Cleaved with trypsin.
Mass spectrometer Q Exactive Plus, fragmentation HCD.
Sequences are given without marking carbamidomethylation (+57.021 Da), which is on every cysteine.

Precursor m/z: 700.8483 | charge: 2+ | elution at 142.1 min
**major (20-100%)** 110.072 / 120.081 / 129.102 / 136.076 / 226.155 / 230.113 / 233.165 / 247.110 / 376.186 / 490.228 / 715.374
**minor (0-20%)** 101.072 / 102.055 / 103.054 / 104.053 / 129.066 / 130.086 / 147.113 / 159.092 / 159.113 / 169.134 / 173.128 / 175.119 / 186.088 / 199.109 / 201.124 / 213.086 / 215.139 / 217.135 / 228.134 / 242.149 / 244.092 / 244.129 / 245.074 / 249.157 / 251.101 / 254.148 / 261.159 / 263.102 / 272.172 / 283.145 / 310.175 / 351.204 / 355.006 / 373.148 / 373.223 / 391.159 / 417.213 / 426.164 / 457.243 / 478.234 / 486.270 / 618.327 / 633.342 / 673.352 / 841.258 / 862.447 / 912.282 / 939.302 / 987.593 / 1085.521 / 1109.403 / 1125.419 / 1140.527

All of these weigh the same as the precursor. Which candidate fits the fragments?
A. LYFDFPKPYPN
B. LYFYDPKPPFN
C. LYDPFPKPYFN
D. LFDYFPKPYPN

D

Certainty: 99%
Labelled peaks:
  230.113 y2 +PN
  490.228 y4 +PY
  618.327 y5 +K
  715.374 y6 +P
  862.447 y7 +F
  1140.527 y9 +DY
  261.159 b2 +LF
  376.186 b3 +D
  213.086 y2-17
  233.165 a2
  226.155 int. PK
  263.102 int. FD
  373.223 int. FPK
  426.164 int. FDY
  486.270 int. PKPY
  120.081 imm F
  136.076 imm Y